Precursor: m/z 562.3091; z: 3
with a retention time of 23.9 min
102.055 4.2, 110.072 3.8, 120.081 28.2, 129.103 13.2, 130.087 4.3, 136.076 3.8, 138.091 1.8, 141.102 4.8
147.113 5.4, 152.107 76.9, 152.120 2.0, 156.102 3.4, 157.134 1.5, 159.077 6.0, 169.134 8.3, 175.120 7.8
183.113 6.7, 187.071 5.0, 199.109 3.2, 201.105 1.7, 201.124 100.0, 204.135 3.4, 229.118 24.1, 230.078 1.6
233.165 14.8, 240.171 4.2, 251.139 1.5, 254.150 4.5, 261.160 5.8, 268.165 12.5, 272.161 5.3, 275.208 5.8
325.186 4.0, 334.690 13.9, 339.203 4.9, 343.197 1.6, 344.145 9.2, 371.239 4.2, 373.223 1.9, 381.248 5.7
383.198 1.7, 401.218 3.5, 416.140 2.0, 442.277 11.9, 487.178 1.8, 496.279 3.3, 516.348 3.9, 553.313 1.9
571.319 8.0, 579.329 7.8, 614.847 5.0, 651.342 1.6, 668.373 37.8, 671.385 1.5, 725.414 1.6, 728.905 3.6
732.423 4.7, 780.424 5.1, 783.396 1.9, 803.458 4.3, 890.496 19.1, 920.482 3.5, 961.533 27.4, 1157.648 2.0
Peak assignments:
y1-H2O: 129.103
y1-NH3: 130.087
y1: 147.113
a2: 201.124
b2: 229.118
y2: 275.208
internal AK[Crotonyl]A: 339.203
b3: 344.145
internal LAK[Crotonyl]: 381.248
internal DLAK[Crotonyl]: 496.279
y4: 516.348
y10 2+: 579.329
y11 2+: 614.847
y12 2+: 671.385
y13 2+: 728.905
y6: 732.423
y7: 803.458
y8: 890.496
y9: 961.533
y10: 1157.648
ID: DLDLAK[Crotonyl]ASATDQLKK (prob. 99%)
PTMs: crotonylation on K6
Chemical formula: C73H125N19O26
Calculated mass: 1683.9043 Da
Precursor mass error: +0.7 ppm
Share of listed intensity explained: 44%
Backbone bonds with an ion: 11 of 14
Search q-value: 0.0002
From protein: ATP synthase subunit b (atpF, P0ABA2)
Residues: 53-67
Observed mass: 1683.905 Da
Order not fixed by the main ion series: D1-L2, T10-D11, Q12-L13

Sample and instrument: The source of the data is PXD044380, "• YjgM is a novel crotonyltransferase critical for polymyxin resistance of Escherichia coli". Sample species: Escherichia coli. Experimental condition: material: whole-cell protein; genotype: wild type; extract: crotonyl-lysine peptide enrichment. Proteolysis: trypsin. Acquired on Q Exactive with HCD.